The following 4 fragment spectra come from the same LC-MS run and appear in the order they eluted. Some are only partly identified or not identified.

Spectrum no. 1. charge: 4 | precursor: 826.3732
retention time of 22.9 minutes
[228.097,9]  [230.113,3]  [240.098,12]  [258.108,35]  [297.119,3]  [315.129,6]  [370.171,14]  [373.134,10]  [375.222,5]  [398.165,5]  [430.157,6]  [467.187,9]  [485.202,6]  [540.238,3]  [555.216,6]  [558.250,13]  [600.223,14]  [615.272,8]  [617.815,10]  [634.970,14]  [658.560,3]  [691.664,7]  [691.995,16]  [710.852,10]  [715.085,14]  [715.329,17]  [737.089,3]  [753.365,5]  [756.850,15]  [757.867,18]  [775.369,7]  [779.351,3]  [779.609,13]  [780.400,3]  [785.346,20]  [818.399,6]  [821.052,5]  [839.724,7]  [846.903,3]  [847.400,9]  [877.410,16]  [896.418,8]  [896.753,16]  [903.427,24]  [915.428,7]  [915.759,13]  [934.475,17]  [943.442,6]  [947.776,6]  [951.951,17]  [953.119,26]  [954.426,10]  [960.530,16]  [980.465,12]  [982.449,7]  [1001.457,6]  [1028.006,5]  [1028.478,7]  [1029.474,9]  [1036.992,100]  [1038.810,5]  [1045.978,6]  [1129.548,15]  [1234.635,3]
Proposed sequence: GMP[Oxidation]GSP[Oxidation]GGP[Oxidation]GSDGKP[Oxidation]GPP[Oxidation]GSQGESGRPGPP[Oxidation]GPSGPR (less likely)
Annotation: 228.097 (int. P[Oxidation]GG), 240.098 (int. P[Oxidation]GS-18), 258.108 (int. P[Oxidation]GS), 297.119 (int. QGE-18), 315.129 (int. QGE), 373.134 (int. P[Oxidation]GSD), 398.165 (int. P[Oxidation]GGP[Oxidation]G), 430.157 (int. P[Oxidation]GSDG), 485.202 (int. P[Oxidation]GSP[Oxidation]GG), 540.238 (int. PP[Oxidation]GSQG), 558.250 (int. P[Oxidation]GSDGK), 617.815 (y13^2+), 634.970 (y20^3+), 691.664 (y22^3+), 691.995 (y22^3+ 13C), 710.852 (y15^2+), 753.365 (y24^3+), 780.400 (y8), 818.399 (y17^2+), 839.724 (y27^3+), 846.903 (y18^2+), 877.410 (y28^3+), 896.418 (y29^3+), 896.753 (y29^3+ 13C), 903.427 (y19^2+), 915.428 (y30^3+), 915.759 (y30^3+ 13C), 934.475 (y10), 943.442 (y20-17^2+), 951.951 (y20^2+), 953.119 (y31^3+), 980.465 (y21^2+), 1028.478 (y22-17^2+), 1036.992 (y22^2+), 1038.810 (y34^3+), 1129.548 (y24^2+), 1234.635 (y13)

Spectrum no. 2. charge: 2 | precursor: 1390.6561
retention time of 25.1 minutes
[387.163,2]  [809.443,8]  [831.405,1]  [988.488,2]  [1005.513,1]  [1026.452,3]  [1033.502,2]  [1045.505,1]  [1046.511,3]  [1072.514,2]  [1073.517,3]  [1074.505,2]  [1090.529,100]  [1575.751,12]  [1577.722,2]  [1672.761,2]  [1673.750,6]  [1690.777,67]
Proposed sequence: not identified

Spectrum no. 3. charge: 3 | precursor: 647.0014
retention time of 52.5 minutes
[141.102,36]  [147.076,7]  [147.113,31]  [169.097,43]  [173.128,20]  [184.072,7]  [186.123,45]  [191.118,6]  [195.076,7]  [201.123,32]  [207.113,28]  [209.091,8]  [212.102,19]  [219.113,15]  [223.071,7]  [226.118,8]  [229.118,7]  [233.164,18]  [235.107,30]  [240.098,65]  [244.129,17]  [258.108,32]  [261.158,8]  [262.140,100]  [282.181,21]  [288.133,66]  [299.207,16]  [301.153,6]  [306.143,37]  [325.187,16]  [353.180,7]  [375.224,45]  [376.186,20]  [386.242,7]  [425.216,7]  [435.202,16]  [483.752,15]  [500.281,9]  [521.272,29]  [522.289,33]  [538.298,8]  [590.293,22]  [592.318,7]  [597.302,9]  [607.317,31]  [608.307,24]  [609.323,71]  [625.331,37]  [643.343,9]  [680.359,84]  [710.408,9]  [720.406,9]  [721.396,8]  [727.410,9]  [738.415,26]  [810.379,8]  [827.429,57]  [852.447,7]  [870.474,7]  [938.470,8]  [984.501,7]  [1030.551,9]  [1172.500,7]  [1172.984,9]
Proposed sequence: EQIK[Carbamidomethyl]SLNNQFASFIDK (more likely than not)
Annotation: 147.113 (y1), 173.128 (int. SL-28), 191.118 (int. FA-28), 201.123 (int. SL), 207.113 (int. SF-28), 219.113 (int. FA), 229.118 (int. ID), 233.164 (int. FI-28), 235.107 (int. SF), 240.098 (b2-18), 244.129 (y2-18), 258.108 (b2), 261.158 (int. FI), 262.140 (y2), 288.133 (int. FAS-18), 299.207 (int. IK[Carbamidomethyl]), 306.143 (int. FAS), 353.180 (b3-18), 375.224 (y3), 376.186 (int. FID), 386.242 (int. IK[Carbamidomethyl]S), 483.752 (b8-18^2+), 500.281 (int. K[Carbamidomethyl]SLN), 522.289 (y4), 538.298 (b4-18), 609.323 (y5), 625.331 (b5-18), 643.343 (b5), 680.359 (y6), 738.415 (b6-18), 827.429 (y7), 870.474 (b7), 984.501 (b8)

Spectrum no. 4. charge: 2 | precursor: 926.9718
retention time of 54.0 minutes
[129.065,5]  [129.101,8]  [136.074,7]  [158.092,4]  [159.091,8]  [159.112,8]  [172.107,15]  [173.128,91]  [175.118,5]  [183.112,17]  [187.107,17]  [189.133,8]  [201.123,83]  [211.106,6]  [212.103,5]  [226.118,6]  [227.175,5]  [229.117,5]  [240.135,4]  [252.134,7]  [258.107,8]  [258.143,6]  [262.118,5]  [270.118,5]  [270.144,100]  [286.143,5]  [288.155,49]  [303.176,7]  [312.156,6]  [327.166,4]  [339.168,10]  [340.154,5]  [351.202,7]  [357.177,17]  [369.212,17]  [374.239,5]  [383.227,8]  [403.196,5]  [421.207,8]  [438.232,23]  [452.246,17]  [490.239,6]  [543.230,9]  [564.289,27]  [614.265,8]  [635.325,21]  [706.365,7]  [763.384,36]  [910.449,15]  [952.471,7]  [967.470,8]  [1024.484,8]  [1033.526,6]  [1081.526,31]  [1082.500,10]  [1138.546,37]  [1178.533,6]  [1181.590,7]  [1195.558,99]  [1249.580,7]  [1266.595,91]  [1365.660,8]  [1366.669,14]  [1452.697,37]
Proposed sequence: SISISVAGGGGGFGAAGGFGGR[Methyl] (highly likely)
Matched intensity: 76%
Cleavages seen: 17 of 21
Annotation: 129.065 (int. AG), 159.112 (int. SV-28), 172.107 (y1-17), 173.128 (a2), 183.112 (b2-18), 187.107 (int. SV), 189.133 (y1), 201.123 (b2), 240.135 (int. SVA-18), 258.143 (int. SVA), 262.118 (int. GGF), 270.144 (b3-18), 288.155 (b3), 303.176 (y3), 383.227 (b4-18), 490.239 (y5-17), 564.289 (y6), 635.325 (y7), 706.365 (y8), 763.384 (y9), 910.449 (y10), 967.470 (y11), 1024.484 (y12), 1081.526 (y13), 1138.546 (y14), 1178.533 (y15-17), 1195.558 (y15), 1249.580 (y16-17), 1266.595 (y16), 1365.660 (y17), 1452.697 (y18)

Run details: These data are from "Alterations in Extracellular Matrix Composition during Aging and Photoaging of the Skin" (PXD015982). Taxon: Homo sapiens. The study examines how intrinsic aging and photoaging change the proteomic composition of the human dermal extracellular matrix. Skin from six donors in two groups (likely young and aged) was sampled at the hip, the inner arm (sun-protected) and the forearm (sun-exposed). Each sample was split into sequential cellular, soluble ECM and insoluble ECM fractions, which were analysed separately. Cryo-milled skin was extracted step-wise into a cellular fraction (NaCl/CHAPS), a soluble ECM fraction (chaotrope) and an insoluble ECM fraction (CNBr digest). Each fraction was digested by FASP with trypsin and analysed by nanoLC C18 120-min gradient on an LTQ Orbitrap Velos with top-20 CID. Experimental condition: material: skin, forearm (sun-exposed). Proteolytic enzyme: trypsin. Instrument = LTQ Orbitrap Velos.